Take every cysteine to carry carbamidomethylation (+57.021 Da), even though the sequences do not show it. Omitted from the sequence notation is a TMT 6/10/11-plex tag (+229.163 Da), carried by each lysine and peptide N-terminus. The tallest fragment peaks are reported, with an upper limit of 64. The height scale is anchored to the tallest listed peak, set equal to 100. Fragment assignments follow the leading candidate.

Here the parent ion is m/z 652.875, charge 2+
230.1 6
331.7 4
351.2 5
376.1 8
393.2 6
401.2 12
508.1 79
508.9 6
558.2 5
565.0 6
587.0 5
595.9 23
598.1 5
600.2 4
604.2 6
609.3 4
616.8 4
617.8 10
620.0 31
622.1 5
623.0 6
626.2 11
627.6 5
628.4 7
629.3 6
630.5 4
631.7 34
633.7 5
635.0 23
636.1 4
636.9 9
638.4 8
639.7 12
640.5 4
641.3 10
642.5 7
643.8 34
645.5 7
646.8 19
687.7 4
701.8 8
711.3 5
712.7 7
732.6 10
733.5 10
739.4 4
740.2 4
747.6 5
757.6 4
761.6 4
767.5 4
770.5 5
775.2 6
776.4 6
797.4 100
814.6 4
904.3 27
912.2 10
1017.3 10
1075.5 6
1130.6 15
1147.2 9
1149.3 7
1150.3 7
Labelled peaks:
ion	m/z
y(3)	401.2
y(7)	797.4
b(1)	393.2
b(2)	508.1
b(5)	775.2
b(6)	904.3
b(7)	1017.3
b(8)	1130.6
precursor-H2O²⁺	643.8
Call: YDGPIEILR
P(correct): 99%
Elemental formula: C57[13C]4H98N13[15N]O17; Backbone bonds with an ion: 6 of 8; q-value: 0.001; Protein match: Gamma-aminobutyric acid receptor subunit alpha-4 (Gabra4, Q9D6F4); Protein's organism: Mus musculus; Precursor neutral mass: 1303.735 Da

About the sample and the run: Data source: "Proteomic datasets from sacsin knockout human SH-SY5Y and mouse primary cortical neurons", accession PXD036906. Source organism: Mus musculus. Proteins were digested with trypsin. Which fragmentation method? CID. Fragment masses are of low resolution, good to about 0.5 m/z.